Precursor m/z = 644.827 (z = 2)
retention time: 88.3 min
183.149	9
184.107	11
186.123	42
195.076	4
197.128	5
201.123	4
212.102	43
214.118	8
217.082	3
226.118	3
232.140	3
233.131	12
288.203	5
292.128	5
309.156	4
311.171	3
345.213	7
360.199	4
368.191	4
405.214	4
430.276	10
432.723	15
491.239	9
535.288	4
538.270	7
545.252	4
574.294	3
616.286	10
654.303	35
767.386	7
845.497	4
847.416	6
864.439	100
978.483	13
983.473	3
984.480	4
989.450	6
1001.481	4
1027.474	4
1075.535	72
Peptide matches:
1. NVPNPIYMQGR (confidence 99%)
Modified residues: none; Molecular formula: C56H89N17O16S; Theoretical neutral mass: 1287.6394 Da; Cleavages seen: 8 of 10; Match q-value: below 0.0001; Taxon: Chlorobaculum tepidum; Measured neutral mass: 1287.639 Da; Order not fixed by the main ion series: N1-V2, G10-R11
Ions assigned: 232.140 = y2 +GR; 360.199 = y3 +Q; 491.239 = y4 +M; 654.303 = y5 +Y; 767.386 = y6 +I; 864.439 = y7 +P; 432.723 = y7++; 978.483 = y8 +N; 1075.535 = y9 +P; 538.270 = y9++; 214.118 = b2 +NV; 311.171 = b3 +P; 847.416 = y7-NH3; 186.123 = a2; 184.107 = internal PN-CO; 197.128 = internal VP; 212.102 = internal PN; 309.156 = internal PNP

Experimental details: Taxonomy: Chlorobaculum tepidum TLS. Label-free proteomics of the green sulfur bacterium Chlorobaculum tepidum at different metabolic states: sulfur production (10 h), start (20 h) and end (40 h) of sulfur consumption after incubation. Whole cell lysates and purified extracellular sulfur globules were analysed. Sample conditions: material: whole cell lysate; time: 20 hours post incubation. Protease used: trypsin. Fragmentation method: HCD.